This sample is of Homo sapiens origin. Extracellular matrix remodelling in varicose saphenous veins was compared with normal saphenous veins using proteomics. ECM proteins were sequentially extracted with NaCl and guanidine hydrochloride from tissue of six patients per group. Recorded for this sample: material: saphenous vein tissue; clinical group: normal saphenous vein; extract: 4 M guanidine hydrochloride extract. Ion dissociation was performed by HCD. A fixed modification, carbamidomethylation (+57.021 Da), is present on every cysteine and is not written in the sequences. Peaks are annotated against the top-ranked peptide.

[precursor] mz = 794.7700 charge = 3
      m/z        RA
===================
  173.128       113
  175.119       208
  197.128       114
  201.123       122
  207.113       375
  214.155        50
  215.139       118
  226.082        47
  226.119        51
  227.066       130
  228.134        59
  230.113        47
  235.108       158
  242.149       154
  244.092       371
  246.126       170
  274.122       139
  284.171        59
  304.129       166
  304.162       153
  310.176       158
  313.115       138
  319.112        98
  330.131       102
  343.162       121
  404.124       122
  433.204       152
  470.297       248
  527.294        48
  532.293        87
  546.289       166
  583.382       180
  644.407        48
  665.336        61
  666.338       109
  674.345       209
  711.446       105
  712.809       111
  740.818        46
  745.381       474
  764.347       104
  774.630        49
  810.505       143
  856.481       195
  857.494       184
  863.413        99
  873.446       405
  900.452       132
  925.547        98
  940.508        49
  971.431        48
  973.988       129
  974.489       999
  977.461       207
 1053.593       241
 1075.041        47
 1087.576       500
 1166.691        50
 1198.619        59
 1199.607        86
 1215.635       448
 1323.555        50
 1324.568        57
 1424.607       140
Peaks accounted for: y1 at 175.119, LT-H2O internal at 197.128, a2 at 201.123, QI-CO internal at 214.155, LT internal at 215.139, GAV internal at 228.134, TQ internal at 230.113, QI internal at 242.149, DQ internal at 244.092, y2 at 304.162, VDQ internal at 343.162, y3 at 433.204, b4 at 470.297, b10^2+ at 527.294, y4 at 546.289, b5 at 583.382, y5 at 674.345, b7 at 711.446, y6 at 745.381, b8 at 810.505, y7 at 873.446, b9 at 925.547, y8 at 974.489, b10 at 1053.593, y9 at 1087.576, b11 at 1166.691, y10-NH3 at 1198.619, y10 at 1215.635
Sequence: LDKIIGAVDQIQLTQAQLEER selected as M+1
Reliability: probable, 90%
Mods: none | Matched intensity: 60% | Organism: Homo sapiens | Measured neutral mass: 2381.288 Da (M+1 peak) | Order not fixed by the main ion series: L1-I4, G6-A7